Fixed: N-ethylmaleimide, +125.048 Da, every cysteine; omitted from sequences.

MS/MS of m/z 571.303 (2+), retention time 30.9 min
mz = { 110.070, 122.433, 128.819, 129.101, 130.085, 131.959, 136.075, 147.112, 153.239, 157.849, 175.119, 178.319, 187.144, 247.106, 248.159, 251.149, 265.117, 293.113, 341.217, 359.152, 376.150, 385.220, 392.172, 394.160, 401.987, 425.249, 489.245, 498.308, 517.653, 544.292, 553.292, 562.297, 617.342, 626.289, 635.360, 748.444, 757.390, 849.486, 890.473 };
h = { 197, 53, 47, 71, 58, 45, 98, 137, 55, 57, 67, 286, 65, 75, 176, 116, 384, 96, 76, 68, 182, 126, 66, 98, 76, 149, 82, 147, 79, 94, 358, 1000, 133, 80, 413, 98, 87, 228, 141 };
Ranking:
1. EYTIHLHTK, 99%
Modified residues: none
Assignments:
110.070  immonium H
129.101  y1-H2O
130.085  y1-NH3
136.075  immonium Y
147.112  y1
248.159  y2
251.149  internal IH
265.117  a2
293.113  b2
376.150  b3-H2O
385.220  y3
394.160  b3
425.249  y7²⁺
489.245  b8-H2O²⁺
498.308  y4
562.297  parent-H2O²⁺
617.342  y5-H2O
626.289  b5-H2O
635.360  y5
748.444  y6
757.390  b6
849.486  y7

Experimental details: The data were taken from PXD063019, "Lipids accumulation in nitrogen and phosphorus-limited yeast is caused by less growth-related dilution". The study's record names Yarrowia lipolytica and Rhodotorula toruloides. Sample conditions: strain: IFO0880; material: cells; method: label-free data-dependent acquisition, Orbitrap Fusion Lumos. Cleavage enzyme: trypsin. Fragmentation: HCD.